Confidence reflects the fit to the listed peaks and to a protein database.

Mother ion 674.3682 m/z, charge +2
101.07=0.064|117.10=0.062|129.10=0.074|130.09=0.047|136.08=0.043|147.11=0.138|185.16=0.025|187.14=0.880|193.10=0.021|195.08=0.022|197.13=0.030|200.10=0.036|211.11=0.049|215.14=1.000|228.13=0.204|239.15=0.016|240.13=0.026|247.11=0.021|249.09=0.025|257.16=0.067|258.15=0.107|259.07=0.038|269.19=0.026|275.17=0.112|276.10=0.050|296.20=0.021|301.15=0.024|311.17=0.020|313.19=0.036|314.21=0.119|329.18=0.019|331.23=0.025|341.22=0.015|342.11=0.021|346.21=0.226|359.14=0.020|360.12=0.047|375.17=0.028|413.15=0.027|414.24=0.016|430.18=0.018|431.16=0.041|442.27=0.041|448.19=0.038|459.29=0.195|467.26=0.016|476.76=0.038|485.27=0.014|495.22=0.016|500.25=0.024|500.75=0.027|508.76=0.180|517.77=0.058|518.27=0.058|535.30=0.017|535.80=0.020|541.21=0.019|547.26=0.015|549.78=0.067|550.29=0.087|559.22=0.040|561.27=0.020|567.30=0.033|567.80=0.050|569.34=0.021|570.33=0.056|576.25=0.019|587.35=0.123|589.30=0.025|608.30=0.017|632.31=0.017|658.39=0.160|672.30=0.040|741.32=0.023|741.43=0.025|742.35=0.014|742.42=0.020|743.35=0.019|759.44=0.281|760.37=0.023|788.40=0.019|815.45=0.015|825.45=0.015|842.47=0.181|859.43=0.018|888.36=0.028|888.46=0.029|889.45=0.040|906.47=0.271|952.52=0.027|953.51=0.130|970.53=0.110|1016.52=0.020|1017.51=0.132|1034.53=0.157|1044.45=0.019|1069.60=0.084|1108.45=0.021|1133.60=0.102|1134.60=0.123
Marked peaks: 101.07 imm Q, 129.10 y1-H2O, 130.09 y1-NH3, 147.11 y1, 187.14 a2, 197.13 b2-H2O, 200.10 int AQ, 215.14 b2, 228.13 int VQ, 249.09 int M(ox)T, 257.16 y2-H2O, 258.15 y2-NH3, 275.17 y2, 276.10 int QM(ox), 296.20 b3-H2O, 301.15 int TAQ, 313.19 int AQL, 314.21 b3, 329.18 y3-NH3, 341.22 int LVQ, 346.21 y3, 375.17 int VQM(ox), 414.24 int TAQL, 442.27 b4, 448.19 int QM(ox)TA, 459.29 y4, 508.76 y9-H2O(2+), 517.77 y9(2+), 518.27 y9(2+) iso1, 535.30 y10-CH4SO(2+), 535.80 y10-CH4SO(2+) iso1, 567.30 y10(2+), 570.33 y5-NH3, 587.35 y5, 589.30 b5, 658.39 y6, 741.43 y7-H2O, 759.44 y7, 825.45 b8-CH4SO, 842.47 y8-CH4SO, 888.46 y8-H2O, 889.45 b8, 906.47 y8, 970.53 y9-CH4SO, 1016.52 y9-H2O, 1017.51 y9-NH3, 1034.53 y9, 1069.60 y10-CH4SO, 1133.60 y10, 1134.60 y10 iso1
Suggested sequence: TLVQM(ox)TAQLAQK, probability 0.99
Modifications: oxidation on M5
Elemental formula: C57H102N16O19S
Calculated mass: 1346.7228 Da
Intensity explained: 80%
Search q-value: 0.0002
Observed mass: 1346.722 Da

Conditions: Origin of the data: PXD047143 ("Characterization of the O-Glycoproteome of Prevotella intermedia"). The material is from Prevotella intermedia ATCC 25611 = DSM 20706. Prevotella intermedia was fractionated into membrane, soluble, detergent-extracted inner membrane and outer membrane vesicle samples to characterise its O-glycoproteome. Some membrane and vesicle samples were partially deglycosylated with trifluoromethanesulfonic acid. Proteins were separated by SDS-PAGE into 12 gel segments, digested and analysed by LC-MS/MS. Sample details: strain: ATCC 25611. enzyme=trypsin. Acquisition details: instrument Orbitrap Fusion Lumos, fragmentation HCD.